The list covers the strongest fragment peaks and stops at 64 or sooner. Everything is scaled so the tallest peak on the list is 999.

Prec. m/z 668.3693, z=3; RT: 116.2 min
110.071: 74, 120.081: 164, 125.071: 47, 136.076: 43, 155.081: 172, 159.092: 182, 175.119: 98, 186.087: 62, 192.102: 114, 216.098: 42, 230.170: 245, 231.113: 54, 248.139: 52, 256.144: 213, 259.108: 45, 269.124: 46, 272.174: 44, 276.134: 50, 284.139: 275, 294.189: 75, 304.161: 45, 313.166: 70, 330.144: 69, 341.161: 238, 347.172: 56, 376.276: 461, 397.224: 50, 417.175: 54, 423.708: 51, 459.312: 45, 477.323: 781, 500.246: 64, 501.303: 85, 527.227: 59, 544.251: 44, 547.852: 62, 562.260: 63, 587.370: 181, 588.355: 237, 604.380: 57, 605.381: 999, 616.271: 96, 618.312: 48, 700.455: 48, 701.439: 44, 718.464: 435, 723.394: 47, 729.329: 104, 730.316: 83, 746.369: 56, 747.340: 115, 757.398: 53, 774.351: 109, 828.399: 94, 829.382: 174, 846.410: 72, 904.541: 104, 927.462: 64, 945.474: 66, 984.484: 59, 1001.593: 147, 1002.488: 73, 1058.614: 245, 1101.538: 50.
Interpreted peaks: 120.081 -> imm. F; 155.081 -> internal GP; 159.092 -> imm. W; 186.087 -> internal AN; 216.098 -> internal SQ; 230.170 -> intact tag; 248.139 -> a2; 256.144 -> internal PW-CO; 259.108 -> b2-NH3; 276.134 -> b2; 284.139 -> internal PW; 294.189 -> y3-H2O²⁺; 330.144 -> b3-NH3; 341.161 -> internal GPW; 347.172 -> b3; 376.276 -> y1; 397.224 -> internal PWI; 417.175 -> b4-NH3; 459.312 -> y2-H2O; 477.323 -> y2; 501.303 -> y6²⁺; 544.251 -> b5-H2O; 562.260 -> b5; 587.370 -> y3-H2O; 588.355 -> y3-NH3; 605.381 -> y3; 616.271 -> b6-NH3; 700.455 -> y4-H2O; 701.439 -> y4-NH3; 718.464 -> y4; 729.329 -> b7-H2O; 730.316 -> b7-NH3; 747.340 -> b7; 828.399 -> b8-H2O; 829.382 -> b8-NH3; 846.410 -> b8; 904.541 -> y5; 927.462 -> b9-H2O; 945.474 -> b9; 984.484 -> b10-H2O; 1001.593 -> y6; 1002.488 -> b10; 1058.614 -> y7
Leading candidate: QFASQANVVGPWIQTK[TMT6plex] [0.99]
PTMs: a TMT 6/10/11-plex tag on K16; Molecular formula: C89[13C]4H144N23[15N]O25; Precursor error: +1.1 ppm; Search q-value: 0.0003; Source protein: Actinin alpha 4 (ACTN4, A0ABI8AA22); Protein positions: 766-781; Precursor neutral mass: 2002.086 Da

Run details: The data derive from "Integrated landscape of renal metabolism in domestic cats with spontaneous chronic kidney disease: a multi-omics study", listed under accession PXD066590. The material is from Felis catus. The sample: material: kidney medulla. Cleaved with trypsin. The peptides were measured on Orbitrap Fusion Lumos.